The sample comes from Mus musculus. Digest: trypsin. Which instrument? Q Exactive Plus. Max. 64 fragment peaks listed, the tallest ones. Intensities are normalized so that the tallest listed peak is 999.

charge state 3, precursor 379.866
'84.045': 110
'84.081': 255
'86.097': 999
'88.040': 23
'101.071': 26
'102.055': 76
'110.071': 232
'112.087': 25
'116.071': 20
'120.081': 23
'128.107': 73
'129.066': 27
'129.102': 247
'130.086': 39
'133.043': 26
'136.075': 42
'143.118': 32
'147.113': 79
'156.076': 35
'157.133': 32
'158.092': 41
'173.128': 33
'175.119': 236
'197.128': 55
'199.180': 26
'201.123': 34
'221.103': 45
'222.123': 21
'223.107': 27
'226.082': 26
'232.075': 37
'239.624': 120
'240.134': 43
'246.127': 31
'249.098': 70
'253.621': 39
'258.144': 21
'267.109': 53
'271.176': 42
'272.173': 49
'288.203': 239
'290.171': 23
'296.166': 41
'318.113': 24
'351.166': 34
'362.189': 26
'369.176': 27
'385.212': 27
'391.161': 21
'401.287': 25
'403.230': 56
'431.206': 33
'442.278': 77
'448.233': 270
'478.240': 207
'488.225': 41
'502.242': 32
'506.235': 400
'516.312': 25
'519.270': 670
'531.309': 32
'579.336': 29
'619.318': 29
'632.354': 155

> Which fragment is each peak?
175.119 y1, 288.203 y2, 448.233 y3, 519.270 y4, 632.354 y5, 385.212 y6++, 240.134 b2, 369.176 b3, 506.235 b4, 253.621 b4++, 619.318 b5, 158.092 y1-NH3, 271.176 y2-NH3, 431.206 y3-NH3, 502.242 y4-NH3, 222.123 b2-H2O, 223.107 b2-NH3, 351.166 b3-H2O, 488.225 b4-H2O, 84.045 a1, 478.240 a4, 232.075 internal AC[Carbamidomethyl], 249.098 internal EH-H2O, 258.144 internal KE, 267.109 internal EH, 84.081 imm. K-NH3, 86.097 imm. L/I, 101.071 imm. Q, 102.055 imm. E, 110.071 imm. H, 112.087 imm. R-NH3, 133.043 imm. C(cam)

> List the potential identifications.
[Gln->pyro-Glu]-QKEHIAC[Carbamidomethyl]LR, probability 99%

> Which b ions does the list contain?
b2, b3, b4 and b5.